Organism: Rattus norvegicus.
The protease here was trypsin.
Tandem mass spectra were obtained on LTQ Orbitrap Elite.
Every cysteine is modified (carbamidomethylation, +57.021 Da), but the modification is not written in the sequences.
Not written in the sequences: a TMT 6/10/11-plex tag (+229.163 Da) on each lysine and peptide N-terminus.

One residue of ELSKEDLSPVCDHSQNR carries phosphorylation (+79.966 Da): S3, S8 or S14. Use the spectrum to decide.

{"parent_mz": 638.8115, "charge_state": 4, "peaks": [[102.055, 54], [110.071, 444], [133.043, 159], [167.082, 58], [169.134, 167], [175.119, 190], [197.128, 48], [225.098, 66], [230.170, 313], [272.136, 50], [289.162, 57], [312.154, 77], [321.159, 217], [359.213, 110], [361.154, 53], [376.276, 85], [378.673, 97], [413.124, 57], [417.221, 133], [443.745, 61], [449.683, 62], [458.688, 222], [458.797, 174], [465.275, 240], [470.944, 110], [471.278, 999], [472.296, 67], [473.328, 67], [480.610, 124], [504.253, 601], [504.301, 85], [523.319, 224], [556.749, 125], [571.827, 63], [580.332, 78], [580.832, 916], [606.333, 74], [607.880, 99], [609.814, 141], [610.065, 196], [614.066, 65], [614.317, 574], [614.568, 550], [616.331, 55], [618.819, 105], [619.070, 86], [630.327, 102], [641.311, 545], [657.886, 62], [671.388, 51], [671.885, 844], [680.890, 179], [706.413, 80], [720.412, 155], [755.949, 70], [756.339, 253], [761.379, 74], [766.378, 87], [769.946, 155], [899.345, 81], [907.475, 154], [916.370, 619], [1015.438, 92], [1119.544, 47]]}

Supporting ion data: b4++ at 458.797, b5++ at 523.319 and b6++ at 580.832. Fit: S8, not S3. The evidence from y4 at 504.253, y5 at 641.311 and y7 at 916.370 fits S8 and not S14. The site is S8: ELSKEDLS[Phospho]PVCDHSQNR.

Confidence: confident
Fragment annotation: y1 = 175.119 | y2 = 289.162 | y3 = 417.221 | y4 = 504.253 | y5 = 641.311 | y5++ = 321.159 | y6 = 756.339 | y6++ = 378.673 | y7 = 916.370 | y7++ = 458.688 | y8 = 1015.438 | y9++ = 556.749 | b1 = 359.213 | b2 = 472.296 | b4++ = 458.797 | b5++ = 523.319 | b6++ = 580.832 | y2-NH3 = 272.136 | y5-H2O++ = 312.154 | y7-NH3 = 899.345 | y7-H2O++ = 449.683 | b6-H2O++ = 571.827 | b8-H3PO4++ = 671.885 | b9-H3PO4++ = 720.412 | b10-H3PO4++ = 769.946 | b12-H3PO4++ = 907.475 | precursor-H3PO4++++ = 614.317 | PV-CO internal = 169.134 | PV internal = 197.128 | HS internal = 225.098 | CDH internal = 413.124 | Imm-E = 102.055 | Imm-H = 110.071 | Imm-C(cam) = 133.043 | intact tag = 230.170 | precursor-H3PO4++++ iso1 = 614.568